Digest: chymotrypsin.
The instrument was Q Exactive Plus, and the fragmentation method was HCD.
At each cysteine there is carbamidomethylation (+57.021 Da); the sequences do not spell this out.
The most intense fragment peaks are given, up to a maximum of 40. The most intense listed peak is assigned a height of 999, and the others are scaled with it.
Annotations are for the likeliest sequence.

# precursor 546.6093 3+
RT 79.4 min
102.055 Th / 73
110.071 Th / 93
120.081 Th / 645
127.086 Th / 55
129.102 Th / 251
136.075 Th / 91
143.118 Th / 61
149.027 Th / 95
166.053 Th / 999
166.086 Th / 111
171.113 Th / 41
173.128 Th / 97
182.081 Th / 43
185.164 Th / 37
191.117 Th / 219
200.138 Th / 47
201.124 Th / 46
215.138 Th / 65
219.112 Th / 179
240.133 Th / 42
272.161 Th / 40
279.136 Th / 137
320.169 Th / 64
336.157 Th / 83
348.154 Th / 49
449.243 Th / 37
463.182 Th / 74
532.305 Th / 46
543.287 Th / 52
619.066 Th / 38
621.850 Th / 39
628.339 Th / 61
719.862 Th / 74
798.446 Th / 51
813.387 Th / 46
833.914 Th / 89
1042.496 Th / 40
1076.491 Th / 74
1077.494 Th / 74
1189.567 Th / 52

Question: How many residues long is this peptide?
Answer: 16 residues.

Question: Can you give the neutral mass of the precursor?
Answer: 1636.806 Da [(m/z − 1.00728) × 3].

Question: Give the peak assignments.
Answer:
y1 +M[+15.9949]: 166.053
y2 +L: 279.136
y3 +G: 336.157
y4 +I: 449.243
b2 +FA: 219.112
b3 +E: 348.154
b4 +D: 463.182
b11: 1076.491
b12 +I: 1189.567
y2-CH4SO: 215.138
y3-CH4SO: 272.161
a2: 191.117
internal IG-CO: 143.118
internal IG: 171.113
imm E: 102.055
imm F: 120.081
b11 M+1: 1077.494

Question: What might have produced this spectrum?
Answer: FAEDVGSNKGAIIGLM[+15.9949]
Confidence: 0.99

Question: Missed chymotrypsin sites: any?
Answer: 2, namely after F1 and L15.